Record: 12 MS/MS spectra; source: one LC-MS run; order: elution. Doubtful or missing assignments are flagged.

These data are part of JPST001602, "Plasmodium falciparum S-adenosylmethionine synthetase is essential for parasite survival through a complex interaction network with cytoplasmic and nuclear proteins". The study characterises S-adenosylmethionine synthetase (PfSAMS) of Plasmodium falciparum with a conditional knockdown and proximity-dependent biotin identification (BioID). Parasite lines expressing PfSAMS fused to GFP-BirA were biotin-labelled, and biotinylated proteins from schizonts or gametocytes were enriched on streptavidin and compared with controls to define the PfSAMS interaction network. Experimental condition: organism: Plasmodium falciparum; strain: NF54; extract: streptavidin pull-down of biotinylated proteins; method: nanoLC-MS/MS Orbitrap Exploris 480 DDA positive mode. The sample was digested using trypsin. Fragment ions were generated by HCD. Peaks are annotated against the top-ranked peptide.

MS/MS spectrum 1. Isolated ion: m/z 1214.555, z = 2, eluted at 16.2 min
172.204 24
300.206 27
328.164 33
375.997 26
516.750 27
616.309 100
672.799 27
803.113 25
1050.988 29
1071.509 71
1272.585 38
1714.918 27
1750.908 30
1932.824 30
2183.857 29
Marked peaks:
616.309 → y5
1071.509 → y9
1272.585 → y11
1050.988 → y20++
328.164 → b3
Suggested sequence: VNNPASGEQGTTNSPTEQPDQTR
How sure: 0.60

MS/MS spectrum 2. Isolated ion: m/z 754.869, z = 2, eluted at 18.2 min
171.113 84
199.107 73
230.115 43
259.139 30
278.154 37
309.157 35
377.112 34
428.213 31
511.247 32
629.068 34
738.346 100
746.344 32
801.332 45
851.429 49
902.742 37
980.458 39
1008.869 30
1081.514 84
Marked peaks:
738.346 → y6
851.429 → y7
980.458 → y8
1081.514 → y9
199.107 → b2
428.213 → b4
511.247 → b5-H2O
171.113 → a2
746.344 → precursor-NH3++
230.115 → int TQ
Suggested sequence: TPTQTEIGQENYK
How sure: 0.90
Mods: none | Calculated mass: 1507.7155 Da | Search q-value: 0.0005

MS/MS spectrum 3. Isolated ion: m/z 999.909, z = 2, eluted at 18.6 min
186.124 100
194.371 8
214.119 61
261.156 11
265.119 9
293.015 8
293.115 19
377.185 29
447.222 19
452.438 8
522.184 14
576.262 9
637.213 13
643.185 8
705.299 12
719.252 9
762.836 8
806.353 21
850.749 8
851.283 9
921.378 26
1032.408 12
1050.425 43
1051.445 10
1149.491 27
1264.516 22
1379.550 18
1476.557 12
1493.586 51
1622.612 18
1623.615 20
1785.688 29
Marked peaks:
261.156 → y2
447.222 → y4
576.262 → y5
705.299 → y6
806.353 → y7
921.378 → y8
1050.425 → y9
1149.491 → y10
1264.516 → y11
1379.550 → y12
1493.586 → y13
1622.612 → y14
1785.688 → y15
214.119 → b2
377.185 → b3
1032.408 → y9-H2O
1476.557 → y13-NH3
186.124 → a2
265.119 → int YE-CO
293.115 → int YE
522.184 → int YEND
1623.615 → y14 M+1
Suggested sequence: NVYENDDVEDTEEDANK
How sure: 0.99
Mods: none | Calculated mass: 1997.7974 Da | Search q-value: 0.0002

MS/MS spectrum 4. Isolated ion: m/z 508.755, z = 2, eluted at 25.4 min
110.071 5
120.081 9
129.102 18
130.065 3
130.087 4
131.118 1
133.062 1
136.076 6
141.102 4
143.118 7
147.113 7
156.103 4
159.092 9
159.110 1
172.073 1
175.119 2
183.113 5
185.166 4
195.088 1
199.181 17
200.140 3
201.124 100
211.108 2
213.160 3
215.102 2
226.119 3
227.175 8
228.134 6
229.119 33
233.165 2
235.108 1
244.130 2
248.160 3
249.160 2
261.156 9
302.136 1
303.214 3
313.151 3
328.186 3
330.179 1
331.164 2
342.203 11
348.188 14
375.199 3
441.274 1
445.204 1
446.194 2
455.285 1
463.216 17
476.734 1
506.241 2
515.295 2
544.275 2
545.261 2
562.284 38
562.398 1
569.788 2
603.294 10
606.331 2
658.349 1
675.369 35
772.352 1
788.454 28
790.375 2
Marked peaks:
147.113 → y1
261.156 → y2
375.199 → y3
506.241 → y4
603.294 → y5
228.134 → b2
129.102 → y1-H2O
130.087 → y1-NH3
244.130 → y2-NH3
772.352 → y6-NH3
211.108 → b2-NH3
200.140 → a2
159.092 → imm W
Suggested sequence: INWPMNNK
How sure: 0.90
Mods: none | Calculated mass: 1015.4909 Da | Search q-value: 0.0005

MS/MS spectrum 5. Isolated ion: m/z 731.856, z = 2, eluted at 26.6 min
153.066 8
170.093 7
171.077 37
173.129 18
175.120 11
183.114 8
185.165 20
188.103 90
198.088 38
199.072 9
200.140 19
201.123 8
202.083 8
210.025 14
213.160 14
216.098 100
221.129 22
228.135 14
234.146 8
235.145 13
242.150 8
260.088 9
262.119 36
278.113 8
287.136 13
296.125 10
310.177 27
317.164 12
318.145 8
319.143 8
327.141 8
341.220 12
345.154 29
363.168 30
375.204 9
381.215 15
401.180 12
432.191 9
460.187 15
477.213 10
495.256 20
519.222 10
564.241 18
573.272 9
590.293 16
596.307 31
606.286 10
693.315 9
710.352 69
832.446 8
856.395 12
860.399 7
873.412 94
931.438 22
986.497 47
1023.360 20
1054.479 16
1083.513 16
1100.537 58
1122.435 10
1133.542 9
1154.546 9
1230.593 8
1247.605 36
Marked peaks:
310.177 → y2
381.215 → y3
495.256 → y4
596.307 → y5
710.352 → y6
873.412 → y7
986.497 → y8
1100.537 → y9
1247.605 → y10
216.098 → b2
363.168 → b3
477.213 → b4
590.293 → b5
693.315 → y6-NH3
856.395 → y7-NH3
1083.513 → y9-NH3
1230.593 → y10-NH3
198.088 → b2-H2O
199.072 → b2-NH3
345.154 → b3-H2O
460.187 → b4-NH3
573.272 → b5-NH3
188.103 → a2
200.140 → int NL-CO
228.135 → int NL
262.119 → int FN
278.113 → int YN
287.136 → int TNA
375.204 → int FNL
401.180 → int NTNA
Suggested sequence: NTFNLYNTNAYK
How sure: 0.99
Mods: none | Calculated mass: 1461.6888 Da | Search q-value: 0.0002

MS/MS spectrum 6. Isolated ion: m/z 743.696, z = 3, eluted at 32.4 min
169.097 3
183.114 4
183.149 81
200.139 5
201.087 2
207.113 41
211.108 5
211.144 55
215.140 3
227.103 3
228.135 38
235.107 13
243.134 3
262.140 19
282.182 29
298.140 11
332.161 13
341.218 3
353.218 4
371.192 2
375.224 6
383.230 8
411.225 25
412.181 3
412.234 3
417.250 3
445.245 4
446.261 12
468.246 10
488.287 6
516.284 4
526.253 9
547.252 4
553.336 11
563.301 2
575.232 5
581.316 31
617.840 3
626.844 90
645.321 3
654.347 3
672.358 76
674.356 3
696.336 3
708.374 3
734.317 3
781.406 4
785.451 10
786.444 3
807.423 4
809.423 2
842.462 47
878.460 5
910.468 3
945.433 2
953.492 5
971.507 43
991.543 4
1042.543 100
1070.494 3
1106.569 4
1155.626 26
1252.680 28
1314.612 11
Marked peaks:
696.336 → y6
809.423 → y7
910.468 → y8
1070.494 → y9
1314.612 → y11
228.135 → b2
341.218 → b3
563.301 → y5-H2O
211.108 → b2-NH3
200.139 → a2
Suggested sequence: LNIPAENYPFC(cam)TIDPHEAK
How sure: 0.90
Mods: carbamidomethylation on C11 | Calculated mass: 2228.0572 Da | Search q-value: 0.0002

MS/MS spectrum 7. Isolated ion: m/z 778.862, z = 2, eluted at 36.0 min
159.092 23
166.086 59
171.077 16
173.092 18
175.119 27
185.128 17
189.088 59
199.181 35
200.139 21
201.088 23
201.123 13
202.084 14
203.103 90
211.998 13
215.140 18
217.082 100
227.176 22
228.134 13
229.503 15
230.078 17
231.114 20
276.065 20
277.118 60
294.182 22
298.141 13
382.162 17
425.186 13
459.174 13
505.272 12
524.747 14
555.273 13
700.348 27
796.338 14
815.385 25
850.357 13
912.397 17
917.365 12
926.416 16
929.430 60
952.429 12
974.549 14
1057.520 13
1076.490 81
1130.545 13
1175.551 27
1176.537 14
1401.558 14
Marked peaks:
166.086 → y1
382.162 → y3
700.348 → b6
815.385 → b7
929.430 → b8
1076.490 → b9
1175.551 → b10
277.118 → y2-H2O
912.397 → b8-NH3
459.174 → int DDEV
Suggested sequence: KIDDEVDNFVSEF
How sure: 0.99
Mods: none | Calculated mass: 1555.7042 Da | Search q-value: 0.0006

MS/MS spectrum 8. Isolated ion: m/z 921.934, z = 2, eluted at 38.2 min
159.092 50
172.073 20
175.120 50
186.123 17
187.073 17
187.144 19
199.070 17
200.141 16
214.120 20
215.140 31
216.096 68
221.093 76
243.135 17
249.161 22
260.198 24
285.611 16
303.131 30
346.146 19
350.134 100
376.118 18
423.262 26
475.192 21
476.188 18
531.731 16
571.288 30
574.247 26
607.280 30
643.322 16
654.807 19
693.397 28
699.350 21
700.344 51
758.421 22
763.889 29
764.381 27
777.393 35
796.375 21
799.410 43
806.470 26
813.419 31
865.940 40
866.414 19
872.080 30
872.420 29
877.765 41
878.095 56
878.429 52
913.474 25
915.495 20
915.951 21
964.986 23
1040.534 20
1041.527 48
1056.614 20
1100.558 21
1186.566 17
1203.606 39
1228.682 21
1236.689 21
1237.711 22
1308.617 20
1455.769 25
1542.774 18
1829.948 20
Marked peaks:
571.288 → y4
700.344 → y5
813.419 → y6
1040.534 → y8
1203.606 → y9
216.096 → b2
303.131 → b3
796.375 → y6-NH3
1186.566 → y9-NH3
199.070 → b2-NH3
Suggested sequence: TNSSSYYNILENFYK
How sure: 0.99
Mods: none | Calculated mass: 1841.8472 Da | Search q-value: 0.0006

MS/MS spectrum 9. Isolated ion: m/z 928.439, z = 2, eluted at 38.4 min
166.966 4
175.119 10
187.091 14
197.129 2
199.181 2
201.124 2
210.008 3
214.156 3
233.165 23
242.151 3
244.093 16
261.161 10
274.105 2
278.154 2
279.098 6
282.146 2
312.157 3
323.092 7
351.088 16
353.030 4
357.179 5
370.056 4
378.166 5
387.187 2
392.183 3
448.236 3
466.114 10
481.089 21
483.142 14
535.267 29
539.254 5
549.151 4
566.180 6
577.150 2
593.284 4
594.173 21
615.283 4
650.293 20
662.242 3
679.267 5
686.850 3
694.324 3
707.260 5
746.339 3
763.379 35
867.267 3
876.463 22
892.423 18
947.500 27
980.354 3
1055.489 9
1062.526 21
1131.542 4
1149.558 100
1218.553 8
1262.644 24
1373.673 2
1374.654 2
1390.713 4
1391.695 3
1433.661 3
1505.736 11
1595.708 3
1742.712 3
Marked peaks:
278.154 → y2
694.324 → y5
892.423 → y7
1055.489 → y8
1218.553 → y9
1595.708 → y12
261.161 → b2
539.254 → b4
233.165 → a2
Suggested sequence: FIYDVYYPTTWEMK
How sure: 0.90
Mods: none | Calculated mass: 1854.8539 Da | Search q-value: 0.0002

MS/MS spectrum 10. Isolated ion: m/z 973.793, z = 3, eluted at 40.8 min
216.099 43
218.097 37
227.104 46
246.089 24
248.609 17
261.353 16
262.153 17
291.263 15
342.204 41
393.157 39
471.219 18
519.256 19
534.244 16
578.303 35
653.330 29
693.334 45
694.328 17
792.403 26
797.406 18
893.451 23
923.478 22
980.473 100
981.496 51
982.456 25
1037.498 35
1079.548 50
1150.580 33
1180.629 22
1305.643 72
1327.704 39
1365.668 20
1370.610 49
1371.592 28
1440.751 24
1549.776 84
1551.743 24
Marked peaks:
578.303 → y5
693.334 → y6
792.403 → y7
893.451 → y8
980.473 → y9
1079.548 → y10
1305.643 → y12
653.330 → y12++
1549.776 → y14
246.089 → b2
393.157 → b3
1370.610 → b11
218.097 → a2
227.104 → int PE
Suggested sequence: NMFEESFEDKIPFPEVSTVDAFQGR
How sure: 0.90
Mods: none | Calculated mass: 2918.3433 Da | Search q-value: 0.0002

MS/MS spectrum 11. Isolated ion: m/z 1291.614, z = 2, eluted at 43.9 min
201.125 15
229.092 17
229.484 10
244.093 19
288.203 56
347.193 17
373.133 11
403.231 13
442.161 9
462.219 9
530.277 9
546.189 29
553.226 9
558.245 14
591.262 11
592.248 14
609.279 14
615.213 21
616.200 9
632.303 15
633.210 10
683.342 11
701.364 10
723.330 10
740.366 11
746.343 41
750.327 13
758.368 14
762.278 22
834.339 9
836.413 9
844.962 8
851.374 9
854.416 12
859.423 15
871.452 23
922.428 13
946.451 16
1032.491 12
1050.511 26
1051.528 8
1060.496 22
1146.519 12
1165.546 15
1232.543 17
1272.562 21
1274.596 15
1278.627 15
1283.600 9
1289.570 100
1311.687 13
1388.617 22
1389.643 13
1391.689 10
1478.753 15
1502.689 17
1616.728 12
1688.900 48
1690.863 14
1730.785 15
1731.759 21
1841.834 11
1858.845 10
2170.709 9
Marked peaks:
347.193 → y3
462.219 → y4
609.279 → y5
922.428 → y8
1050.511 → y9
1165.546 → y10
1278.627 → y11
1391.689 → y12
1478.753 → y13
1688.900 → y15
844.962 → y15++
546.189 → b4
633.210 → b5
1032.491 → y9-H2O
615.213 → b5-H2O
616.200 → b5-NH3
762.278 → b6-H2O
373.133 → int ENE
Suggested sequence: (ac)-MENESFNPLSLLDKNQAFDAEK
How sure: 0.99
Mods: acetylation on the N-terminus | Calculated mass: 2581.2006 Da | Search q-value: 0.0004
Likely interfering peptide: SLISENNIINNVIDESFLQNNNVGGDNSINNDDIR (3+), giving b2 201.125, y2 288.203, y3 403.231, y5 632.303, y6 746.343, b7 758.368, y7 859.423, b8 871.452, y9 1060.496, y11 1232.543, y12 1289.570, b12 1311.687, y14 1502.689, y15 1616.728

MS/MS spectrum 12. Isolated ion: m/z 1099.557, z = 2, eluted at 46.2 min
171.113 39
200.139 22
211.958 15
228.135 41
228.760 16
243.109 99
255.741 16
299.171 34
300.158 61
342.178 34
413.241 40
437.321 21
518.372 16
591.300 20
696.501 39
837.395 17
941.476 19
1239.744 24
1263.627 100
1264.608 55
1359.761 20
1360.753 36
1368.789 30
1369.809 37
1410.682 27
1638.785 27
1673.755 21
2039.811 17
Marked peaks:
591.300 → y5
1263.627 → y11
171.113 → b2
300.158 → b3
413.241 → b4
941.476 → y16-NH3++
Suggested sequence: GIELIDFFPSNNFIVEDTK
How sure: 0.90
Mods: none | Calculated mass: 2197.0943 Da | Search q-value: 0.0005